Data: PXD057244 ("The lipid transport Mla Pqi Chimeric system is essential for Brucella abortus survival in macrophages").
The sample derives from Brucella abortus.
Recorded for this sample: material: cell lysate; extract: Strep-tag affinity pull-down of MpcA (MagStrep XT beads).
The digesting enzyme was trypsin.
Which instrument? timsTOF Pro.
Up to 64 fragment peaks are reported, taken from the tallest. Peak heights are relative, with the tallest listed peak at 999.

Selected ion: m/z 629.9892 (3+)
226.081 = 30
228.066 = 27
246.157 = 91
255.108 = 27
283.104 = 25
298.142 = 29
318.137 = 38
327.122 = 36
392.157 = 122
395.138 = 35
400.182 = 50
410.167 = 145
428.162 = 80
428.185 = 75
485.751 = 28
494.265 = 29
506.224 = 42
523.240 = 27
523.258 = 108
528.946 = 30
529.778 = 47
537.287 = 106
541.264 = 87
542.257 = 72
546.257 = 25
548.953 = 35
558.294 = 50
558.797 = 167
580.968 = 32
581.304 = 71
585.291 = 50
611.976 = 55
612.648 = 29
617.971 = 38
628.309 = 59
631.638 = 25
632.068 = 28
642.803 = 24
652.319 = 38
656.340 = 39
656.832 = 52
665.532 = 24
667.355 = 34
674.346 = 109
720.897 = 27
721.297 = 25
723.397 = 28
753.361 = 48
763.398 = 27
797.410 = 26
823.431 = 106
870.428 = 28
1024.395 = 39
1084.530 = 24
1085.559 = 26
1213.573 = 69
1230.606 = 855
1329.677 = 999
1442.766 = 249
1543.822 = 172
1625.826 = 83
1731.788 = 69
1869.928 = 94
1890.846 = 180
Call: ENTTIVDGAGQKAEIDAR
Probability: 99%
Modified residues: none; Explained intensity: 54%; Bond coverage: 10 of 17; Precursor neutral mass: 1886.946 Da
Fragment ions: 226.081 (b_2-18), 246.157 (y_2), 485.751 (y_9-17^2), 494.265 (y_9^2), 529.778 (y_10^2), 541.264 (b_5-18), 548.953 (y_16^3), 558.294 (y_11^2), 656.340 (y_6-18), 656.832 (y_13-17^2), 674.346 (y_6), 763.398 (y_15-18^2), 1213.573 (y_12-17), 1230.606 (y_12), 1329.677 (y_13), 1442.766 (y_14), 1543.822 (y_15)